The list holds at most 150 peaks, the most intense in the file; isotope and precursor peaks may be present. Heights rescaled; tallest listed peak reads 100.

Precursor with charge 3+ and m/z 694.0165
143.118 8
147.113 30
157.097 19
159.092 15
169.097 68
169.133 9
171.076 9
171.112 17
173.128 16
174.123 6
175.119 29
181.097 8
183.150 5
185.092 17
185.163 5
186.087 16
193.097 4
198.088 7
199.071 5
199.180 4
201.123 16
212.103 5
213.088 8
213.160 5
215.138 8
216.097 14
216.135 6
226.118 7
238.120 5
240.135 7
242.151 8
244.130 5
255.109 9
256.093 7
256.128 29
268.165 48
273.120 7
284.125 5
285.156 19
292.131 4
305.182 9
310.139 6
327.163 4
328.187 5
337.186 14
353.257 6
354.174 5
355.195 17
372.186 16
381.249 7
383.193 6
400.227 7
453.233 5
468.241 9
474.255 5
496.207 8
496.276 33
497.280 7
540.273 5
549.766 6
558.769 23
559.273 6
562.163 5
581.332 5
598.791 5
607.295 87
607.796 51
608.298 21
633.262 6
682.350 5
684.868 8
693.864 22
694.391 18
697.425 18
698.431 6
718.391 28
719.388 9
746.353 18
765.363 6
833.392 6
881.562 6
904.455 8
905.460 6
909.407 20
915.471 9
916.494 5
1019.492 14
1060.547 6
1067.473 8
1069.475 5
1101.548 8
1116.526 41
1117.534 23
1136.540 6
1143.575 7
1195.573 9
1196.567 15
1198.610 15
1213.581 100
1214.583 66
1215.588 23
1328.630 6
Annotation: 147.113 y_1 | 157.097 b_2 | 201.123 y_2-NH3 | 238.120 int(SPA-H2O) | 255.109 int(GQS-H2O) | 256.128 int(SPA) | 268.165 int(PAV) | 273.120 int(GQS) | 284.125 int(PDA) | 285.156 b_3 | 305.182 y_3 | 310.139 int(DPP) | 328.187 int(VLD) | 354.174 b_4-H2O | 355.195 int(SPAV) | 372.186 b_4 | 381.249 int(PAVL) | 468.241 y_4 | 496.207 int(PPDAD) | 496.276 int(PAVLD) | 497.280 int(PAVLD) 13C | 540.273 b_6 | 549.766 y_10-H2O²⁺ | 558.769 y_10²⁺ | 559.273 y_10²⁺ 13C | 581.332 y_5 | 598.791 y_11-NH3²⁺ | 607.295 y_11²⁺ | 607.796 y_11²⁺ 13C | 608.298 y_11²⁺ 13C2 | 633.262 int(PPDADH) | 718.391 y_6 | 719.388 y_6 13C | 904.455 y_8 | 905.460 y_8 13C | 1019.492 y_9 | 1116.526 y_10 | 1117.534 y_10 13C | 1195.573 y_11-H2O | 1196.567 y_11-NH3 | 1213.581 y_11 | 1214.583 y_11 13C | 1215.588 y_11 13C2 | 1328.630 y_12
Top candidate: VGQSPAVLDPPDADHLYSAK [99%]
PTMs: none | Precursor mass error: +0.2 ppm | Explained intensity: 60% | Bond coverage: 14 of 19 | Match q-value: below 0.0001 | Protein: DBC1/CARP1 catalytically inactive NUDIX hydrolase domain-containing protein (DPMN_025438, A0A9D4RBN5) | Position in protein: 352-371 | Organism: Dreissena polymorpha

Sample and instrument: Organism(s): Dreissena polymorpha. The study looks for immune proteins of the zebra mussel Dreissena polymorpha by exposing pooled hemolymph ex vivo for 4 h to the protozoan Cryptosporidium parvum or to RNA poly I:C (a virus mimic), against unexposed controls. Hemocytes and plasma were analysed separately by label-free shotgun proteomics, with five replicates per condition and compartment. Cleaved with trypsin. MS used: Q Exactive HF.